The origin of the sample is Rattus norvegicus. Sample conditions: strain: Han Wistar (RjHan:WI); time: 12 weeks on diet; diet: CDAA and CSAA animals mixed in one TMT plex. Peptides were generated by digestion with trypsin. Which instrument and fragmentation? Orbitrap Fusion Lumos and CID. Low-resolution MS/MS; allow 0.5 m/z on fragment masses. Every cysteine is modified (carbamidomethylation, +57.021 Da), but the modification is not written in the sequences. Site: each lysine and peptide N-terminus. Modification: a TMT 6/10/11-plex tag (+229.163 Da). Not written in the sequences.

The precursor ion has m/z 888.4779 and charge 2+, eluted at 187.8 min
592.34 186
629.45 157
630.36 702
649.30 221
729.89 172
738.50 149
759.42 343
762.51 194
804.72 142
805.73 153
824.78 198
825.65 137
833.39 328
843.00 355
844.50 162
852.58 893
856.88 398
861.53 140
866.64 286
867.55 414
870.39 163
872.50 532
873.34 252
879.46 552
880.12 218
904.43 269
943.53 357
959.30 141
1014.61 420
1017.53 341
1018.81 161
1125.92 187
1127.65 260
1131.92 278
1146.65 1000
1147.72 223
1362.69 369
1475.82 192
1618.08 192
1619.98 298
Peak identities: 592.34: y(5), 649.30: y(6), 762.51: y(7), 833.39: y(8), 904.43: y(9), 1017.53: y(10), 1146.65: y(11), 1362.69: y(13), 1475.82: y(14), 738.50: y(14)^2, 630.36: b(4), 759.42: b(5), 872.50: b(6), 943.53: b(7), 1014.61: b(8), 1127.65: b(9), 844.50: a(6), 879.46: precursor-18^2, 873.34: b(6) iso1, 1147.72: y(11) iso1
Candidate peptides:
1. ALTDELAALGCTGVR [99%]
Theoretical neutral mass: 1774.9450 Da; Mass error: -2.1 ppm; Share of listed intensity explained: 58%; Cleavages seen: 9 of 14; Protein's organism: Rattus norvegicus; Measured neutral mass: 1774.941 Da; Order taken from the database: T3-D4, C11-R15